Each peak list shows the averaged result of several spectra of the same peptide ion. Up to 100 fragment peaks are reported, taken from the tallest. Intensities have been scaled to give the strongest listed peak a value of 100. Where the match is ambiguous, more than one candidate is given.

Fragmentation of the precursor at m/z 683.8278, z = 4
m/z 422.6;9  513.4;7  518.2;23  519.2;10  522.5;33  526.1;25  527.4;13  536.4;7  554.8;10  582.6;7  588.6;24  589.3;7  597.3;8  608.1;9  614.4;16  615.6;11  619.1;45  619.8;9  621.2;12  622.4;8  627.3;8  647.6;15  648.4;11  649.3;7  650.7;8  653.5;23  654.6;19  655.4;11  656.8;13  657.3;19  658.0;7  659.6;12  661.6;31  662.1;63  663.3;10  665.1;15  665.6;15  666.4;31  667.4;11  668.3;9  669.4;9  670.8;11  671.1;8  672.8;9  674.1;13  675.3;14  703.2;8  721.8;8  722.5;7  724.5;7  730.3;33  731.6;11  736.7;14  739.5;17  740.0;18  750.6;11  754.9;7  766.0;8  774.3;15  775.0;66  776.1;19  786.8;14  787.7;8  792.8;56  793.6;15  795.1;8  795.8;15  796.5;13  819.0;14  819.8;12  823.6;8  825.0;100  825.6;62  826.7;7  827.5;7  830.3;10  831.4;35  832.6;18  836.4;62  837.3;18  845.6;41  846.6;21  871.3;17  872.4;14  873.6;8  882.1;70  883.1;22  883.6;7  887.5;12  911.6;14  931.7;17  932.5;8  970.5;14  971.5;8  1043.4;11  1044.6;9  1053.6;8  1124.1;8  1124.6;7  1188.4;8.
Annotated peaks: 526.1: y5, 627.3: y6, 774.3: y7, 1043.4: y10, 522.5: y10^2, 739.5: y13^2, 775.0: y14^2, 831.4: y15^2, 882.1: y16^2, 931.7: y17^2, 1124.6: y20^2, 825.0: y22^3, 970.5: b8, 536.4: b9^2, 845.6: b14^2, 1188.4: b21^2, 792.8: b21^3, 766.0: y14-H2O^2, 836.4: b22^3 or b14-H2O^2, 871.3: b7 or y8-H2O, 971.5: b8+i
Putative peptide: FLSHC(cam)LLVTLAC(cam)HHPGDFTPAMHA (prob. 99%)
Mods: carbamidomethylation on C5 and carbamidomethylation on C12
Formula: C122H182N34O32S3
Theoretical neutral mass: 2731.2822 Da
Bonds covered: 12 of 23
From protein: Hemoglobin subunit alpha-1/2 (Hba1, P01946)
Protein positions: 101-124
Order not shown by the fragments: F1-L2, S3-H4, C5-L7, C12-H14, P15-D17, P20-A21, M22-A24

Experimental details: Taxon: Rattus norvegicus. Fragmentation | CID. Low-resolution MS/MS; allow 0.5 m/z on fragment masses.